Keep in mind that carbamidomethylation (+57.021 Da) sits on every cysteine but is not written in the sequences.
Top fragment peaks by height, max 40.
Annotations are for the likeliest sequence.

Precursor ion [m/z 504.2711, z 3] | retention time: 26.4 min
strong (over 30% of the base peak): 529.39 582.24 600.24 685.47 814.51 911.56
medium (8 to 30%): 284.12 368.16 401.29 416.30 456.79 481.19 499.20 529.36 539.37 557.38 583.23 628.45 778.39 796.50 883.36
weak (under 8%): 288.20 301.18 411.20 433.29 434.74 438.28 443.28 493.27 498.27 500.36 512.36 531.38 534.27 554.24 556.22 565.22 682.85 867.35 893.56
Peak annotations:
| m/z | ion |
|---|---|
| 368.16 | b3 |
| 416.30 | y3 |
| 481.19 | b4-H2O |
| 498.27 | p-H2O+++ |
| 499.20 | b4 |
| 512.36 | y4-NH3 |
| 529.39 | y4 |
| 582.24 | b5-H2O |
| 600.24 | b5 |
| 628.45 | y5 |
| 682.85 | b12++ |
| 685.47 | y6 |
| 796.50 | y7-H2O |
| 814.51 | y7 |
| 883.36 | b8 |
| 893.56 | y8-H2O |
| 911.56 | y8 |
First choice: HTEMTPEGVLLRK - high, 99%
Modified residues: none | Chemical formula: C65H111N19O20S | Calculated monoisotopic mass: 1509.7973 Da | Matched intensity: 73% | Cleavages seen: 9 of 12 | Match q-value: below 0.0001 | From protein: DNA-directed RNA polymerase subunit beta' (rpoC, Q9AAU1) | Position in protein: 554-566 | Neutral mass: 1509.791 Da | Order not fixed by the main ion series: H1-E3, L11-R12

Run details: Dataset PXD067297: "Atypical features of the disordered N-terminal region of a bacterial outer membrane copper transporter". Biological source: Caulobacter vibrioides NA1000. Recorded for this sample: strain: NA1000; medium: PYE. Digest: trypsin. Note that the instrument was timsTOF Pro.